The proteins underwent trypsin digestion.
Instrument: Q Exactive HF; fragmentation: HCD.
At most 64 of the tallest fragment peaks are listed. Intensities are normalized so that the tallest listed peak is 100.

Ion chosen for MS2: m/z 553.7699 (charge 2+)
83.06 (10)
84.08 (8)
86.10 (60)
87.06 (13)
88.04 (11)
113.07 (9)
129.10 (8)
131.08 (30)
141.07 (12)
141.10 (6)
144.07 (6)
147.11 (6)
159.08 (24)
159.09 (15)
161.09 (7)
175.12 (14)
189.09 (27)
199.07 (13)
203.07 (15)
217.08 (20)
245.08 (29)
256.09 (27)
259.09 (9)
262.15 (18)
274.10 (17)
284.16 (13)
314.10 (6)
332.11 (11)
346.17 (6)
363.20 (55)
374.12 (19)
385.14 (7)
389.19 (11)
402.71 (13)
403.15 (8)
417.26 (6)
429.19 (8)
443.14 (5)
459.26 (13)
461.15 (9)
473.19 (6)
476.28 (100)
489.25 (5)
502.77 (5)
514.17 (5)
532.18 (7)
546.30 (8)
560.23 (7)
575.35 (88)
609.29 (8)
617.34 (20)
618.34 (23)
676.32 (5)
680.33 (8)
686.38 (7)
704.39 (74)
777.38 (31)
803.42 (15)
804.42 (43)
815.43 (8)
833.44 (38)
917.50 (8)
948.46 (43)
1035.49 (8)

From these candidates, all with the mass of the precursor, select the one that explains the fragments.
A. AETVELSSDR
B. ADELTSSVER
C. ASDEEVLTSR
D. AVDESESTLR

C, i.e. ASDEEVLTSR.

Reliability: 0.99
Identified fragments:
ion	m/z
y4+	476.28
y5+	575.35
y6+	704.39
L/I immonium	86.10
y3+	363.20
y8+	948.46
y7+	833.44
a2+	131.08
internal DE	245.08
b3-H2O+	256.09
b2+	159.08
internal DE-CO	217.08
internal DEE	374.12
y2+	262.15
b3+	274.10
internal SD	203.07
y1+	175.12
y4-NH3+	459.26
b2-H2O+	141.07
D immonium	88.04
internal SDE	332.11
internal SDEE	461.15
internal EE	259.09
y7-H2O+	815.43
b4+	403.15
y9+	1035.49
y6-H2O+	686.38
b5+	532.18
b4-H2O+	385.14
y3-NH3+	346.17
internal SDE-H2O	314.10
internal DEEV	473.19
b5-H2O+	514.17
Likely interfering peptide: TSIWAENRK, charge 2, m/z 552.79; its peaks: y1+ 147.11, b2+ 189.09, y3+ 417.26, y4+ 546.30, y5+ 617.34, y6+ 803.42